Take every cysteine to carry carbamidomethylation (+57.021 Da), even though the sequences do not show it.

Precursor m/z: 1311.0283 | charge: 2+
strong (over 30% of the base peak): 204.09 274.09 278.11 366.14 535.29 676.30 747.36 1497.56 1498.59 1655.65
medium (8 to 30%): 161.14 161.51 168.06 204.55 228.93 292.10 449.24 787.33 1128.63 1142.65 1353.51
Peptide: YNLDEETTSAGSGDDFDQGDNGWK (60%)
Fragment ions:
y6 676.30
y12 1353.51
y14 1497.56
y16 1655.65
b2 278.11
y7-NH3 787.33

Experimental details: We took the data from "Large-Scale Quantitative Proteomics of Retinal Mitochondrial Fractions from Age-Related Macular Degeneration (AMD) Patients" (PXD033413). The sample material stems from Homo sapiens. Conditions of this sample: material: retinal pigment epithelium, organelle-enriched fraction; clinical group: no AMD (Minnesota Grading System stage 1). Peptides were generated by digestion with trypsin. Spectra from Orbitrap Fusion Lumos.